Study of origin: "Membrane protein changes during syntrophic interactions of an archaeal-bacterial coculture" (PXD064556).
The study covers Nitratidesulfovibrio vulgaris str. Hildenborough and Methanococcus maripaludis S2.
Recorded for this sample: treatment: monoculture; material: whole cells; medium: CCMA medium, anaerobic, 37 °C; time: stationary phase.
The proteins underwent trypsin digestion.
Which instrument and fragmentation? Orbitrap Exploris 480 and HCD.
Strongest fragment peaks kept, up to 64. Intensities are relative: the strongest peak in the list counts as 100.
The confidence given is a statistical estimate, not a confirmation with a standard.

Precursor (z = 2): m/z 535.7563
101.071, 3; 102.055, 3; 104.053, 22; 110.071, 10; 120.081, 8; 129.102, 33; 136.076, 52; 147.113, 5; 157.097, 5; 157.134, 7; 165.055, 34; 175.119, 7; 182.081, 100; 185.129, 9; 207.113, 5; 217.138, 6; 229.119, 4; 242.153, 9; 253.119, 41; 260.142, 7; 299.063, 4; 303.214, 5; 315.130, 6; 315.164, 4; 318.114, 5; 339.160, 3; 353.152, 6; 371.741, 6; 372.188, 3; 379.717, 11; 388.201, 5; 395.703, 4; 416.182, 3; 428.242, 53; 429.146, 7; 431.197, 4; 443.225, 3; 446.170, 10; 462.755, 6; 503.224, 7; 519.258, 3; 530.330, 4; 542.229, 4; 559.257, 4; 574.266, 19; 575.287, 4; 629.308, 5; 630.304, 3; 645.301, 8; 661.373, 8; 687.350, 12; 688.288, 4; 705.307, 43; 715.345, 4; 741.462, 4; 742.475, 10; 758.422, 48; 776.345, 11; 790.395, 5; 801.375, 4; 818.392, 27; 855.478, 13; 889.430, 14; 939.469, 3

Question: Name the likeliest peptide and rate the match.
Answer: MKQDAMLAY (prob. 99%)

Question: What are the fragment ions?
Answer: 182.081 -> y1, 253.119 -> y2, 939.469 -> y8, 260.142 -> b2, 388.201 -> b3, 503.224 -> b4, 574.266 -> b5, 705.307 -> b6, 353.152 -> b6²⁺, 818.392 -> b7, 889.430 -> b8, 688.288 -> b6-NH3, 801.375 -> b7-NH3, 790.395 -> a7, 157.134 -> int(LA-CO), 185.129 -> int(LA), 315.130 -> int(QDA), 318.114 -> int(DAM), 372.188 -> int(KQD), 431.197 -> int(DAML), 443.225 -> int(KQDA), 446.170 -> int(QDAM), 101.071 -> Q immonium, 104.053 -> M immonium, 136.076 -> Y immonium

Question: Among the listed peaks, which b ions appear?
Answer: b2, b3, b4, b5, b6, b7 and b8.

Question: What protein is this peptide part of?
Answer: Large ribosomal subunit protein uL11 (rpl11, P62445, Methanococcus maripaludis), residues 109 to 117.